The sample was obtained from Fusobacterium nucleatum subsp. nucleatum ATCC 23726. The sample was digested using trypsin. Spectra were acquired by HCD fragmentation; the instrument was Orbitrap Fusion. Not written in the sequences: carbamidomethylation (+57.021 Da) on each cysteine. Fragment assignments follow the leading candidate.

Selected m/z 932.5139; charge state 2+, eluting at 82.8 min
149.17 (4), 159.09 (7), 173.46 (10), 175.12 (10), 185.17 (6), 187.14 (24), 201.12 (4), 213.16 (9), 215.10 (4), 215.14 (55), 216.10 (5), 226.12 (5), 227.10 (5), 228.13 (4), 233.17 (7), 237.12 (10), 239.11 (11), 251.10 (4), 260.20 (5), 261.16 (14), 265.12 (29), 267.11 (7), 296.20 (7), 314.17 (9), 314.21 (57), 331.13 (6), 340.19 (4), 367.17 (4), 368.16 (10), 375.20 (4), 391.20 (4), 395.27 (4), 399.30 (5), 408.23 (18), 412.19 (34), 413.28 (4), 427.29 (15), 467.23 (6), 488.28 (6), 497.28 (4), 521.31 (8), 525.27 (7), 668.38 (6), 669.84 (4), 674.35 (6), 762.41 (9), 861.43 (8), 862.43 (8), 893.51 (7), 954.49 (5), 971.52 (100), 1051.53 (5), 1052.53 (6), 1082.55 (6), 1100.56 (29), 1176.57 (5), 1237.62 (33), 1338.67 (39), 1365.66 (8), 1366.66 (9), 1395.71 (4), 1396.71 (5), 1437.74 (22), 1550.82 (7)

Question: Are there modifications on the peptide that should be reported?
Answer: No, none to report.

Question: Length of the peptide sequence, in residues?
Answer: Peptide length = 17 residues.

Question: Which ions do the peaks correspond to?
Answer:
y_1	175.12
y_3	375.20
y_4	488.28
y_6	674.35
y_9	971.52
y_10	1100.56
y_11	1237.62
y_12	1338.67
y_12²⁺	669.84
y_13	1437.74
y_14	1550.82
b_2	215.14
b_3	314.21
b_4	427.29
b_8	893.51
y_9-NH3	954.49
y_10-H2O	1082.55
b_3-H2O	296.20
a_2	187.14
a_4	399.30
internal IV-CO	185.17
internal VT	201.12
internal IV	213.16
internal EP	227.10
internal TH	239.11
internal HE	267.11
internal EIA	314.17
internal THE	368.16
internal VIVT	413.28
internal VTHE	467.23

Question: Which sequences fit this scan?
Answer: TIVIVTHEPSIGEIAER
Assignment confidence: secure, 99%
Not ruled out: none in contention

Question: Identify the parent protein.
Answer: ABC transporter, ATP-binding protein (HMPREF0397_1342, D5RDQ7), residues 194 to 210.

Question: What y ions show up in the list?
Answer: y1, y3, y4, y6, y9, y10, y11, y12, y13 and y14.

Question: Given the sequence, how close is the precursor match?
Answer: By calculation the m/z is 932.5124, which means an error of +1.6 ppm.